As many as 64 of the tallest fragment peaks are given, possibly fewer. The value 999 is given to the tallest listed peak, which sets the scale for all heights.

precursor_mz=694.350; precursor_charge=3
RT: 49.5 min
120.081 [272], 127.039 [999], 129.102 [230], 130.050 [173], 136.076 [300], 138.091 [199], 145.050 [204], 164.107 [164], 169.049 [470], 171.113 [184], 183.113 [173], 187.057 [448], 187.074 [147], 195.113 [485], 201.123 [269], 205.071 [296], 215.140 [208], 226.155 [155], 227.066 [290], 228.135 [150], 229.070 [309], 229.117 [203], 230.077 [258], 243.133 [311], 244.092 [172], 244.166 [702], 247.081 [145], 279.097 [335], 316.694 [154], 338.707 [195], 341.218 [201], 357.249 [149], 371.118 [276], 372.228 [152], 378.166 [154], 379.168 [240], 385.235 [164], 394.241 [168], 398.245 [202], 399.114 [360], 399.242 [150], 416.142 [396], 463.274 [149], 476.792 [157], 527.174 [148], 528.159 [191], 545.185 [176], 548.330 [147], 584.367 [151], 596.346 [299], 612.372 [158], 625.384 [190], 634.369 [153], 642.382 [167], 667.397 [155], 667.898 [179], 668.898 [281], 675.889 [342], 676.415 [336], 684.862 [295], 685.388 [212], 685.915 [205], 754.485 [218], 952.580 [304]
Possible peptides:
1) [+42.0106]-SDNGEIEVENPTGINILPK (confidence 90%)
Chemical formula: C89H145N23O34
Theoretical neutral mass: 2080.0324 Da
Share of listed intensity explained: 24%
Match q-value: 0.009
Order taken from the database: D2-G4, I6-N10, P11-T12, G13-I16, P18-K19
Identified fragments: 129.102 is y1-H2O, 130.050 is b1, 226.155 is y2-H2O, 227.066 is b2-H2O, 244.166 is y2, 341.218 is internal-INI, 357.249 is y3, 399.114 is b4-NH3, 416.142 is b4, 476.792 is y9 2+, 527.174 is b5-H2O, 528.159 is b5-NH3, 545.185 is b5, 754.485 is y7, 952.580 is y9

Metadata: Conditions of this sample: organism: Alternaria alternata; material: resting conidia. Enzymatic digestion was performed using trypsin. Acquisition was done on Q Exactive.